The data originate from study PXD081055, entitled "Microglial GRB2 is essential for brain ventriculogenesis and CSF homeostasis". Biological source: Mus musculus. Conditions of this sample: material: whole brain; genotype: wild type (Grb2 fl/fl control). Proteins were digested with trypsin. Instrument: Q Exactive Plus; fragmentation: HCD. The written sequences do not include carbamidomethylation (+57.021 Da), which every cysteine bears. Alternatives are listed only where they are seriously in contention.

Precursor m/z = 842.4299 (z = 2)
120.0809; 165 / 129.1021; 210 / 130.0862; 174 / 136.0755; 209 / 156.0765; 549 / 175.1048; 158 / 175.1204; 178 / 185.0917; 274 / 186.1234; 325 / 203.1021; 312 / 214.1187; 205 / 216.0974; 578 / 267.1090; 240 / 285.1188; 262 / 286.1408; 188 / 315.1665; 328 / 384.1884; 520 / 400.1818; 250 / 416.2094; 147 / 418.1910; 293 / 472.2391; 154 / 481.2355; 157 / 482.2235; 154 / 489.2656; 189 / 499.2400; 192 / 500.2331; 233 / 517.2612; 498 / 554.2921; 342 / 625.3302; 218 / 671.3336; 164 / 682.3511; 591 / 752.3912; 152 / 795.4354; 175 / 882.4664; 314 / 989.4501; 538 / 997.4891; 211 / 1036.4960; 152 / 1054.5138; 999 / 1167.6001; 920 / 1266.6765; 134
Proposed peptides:
1. TTTNVLGDSLGAGIVEH [99%]
Chemical formula: C71H118N20O27; Theoretical neutral mass: 1682.8475 Da; Mass error: -1.4 ppm; Bonds covered: 13 of 16; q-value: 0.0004; From protein: Excitatory amino acid transporter 1 (Slc1a3, P56564); Precursor neutral mass: 1682.845 Da; Residues the ladder does not order: T3-N4, G13-I14
Fragment annotation: 156.0765 y1, 175.1048 a2, 185.0917 b2-H2O, 186.1234 internal-NV-CO, 203.1021 b2, 214.1187 internal-NV, 216.0974 internal-TN, 267.1090 y2-H2O, 285.1188 y2, 286.1408 b3-H2O, 315.1665 internal-TNV, 384.1884 y3, 400.1818 b4-H2O, 418.1910 b4, 489.2656 a5, 500.2331 b5-NH3, 517.2612 b5, 554.2921 y5, 625.3302 y6, 682.3511 y7, 795.4354 y8, 882.4664 y9, 997.4891 y10, 1036.4960 y11-H2O, 1054.5138 y11, 1167.6001 y12, 1266.6765 y13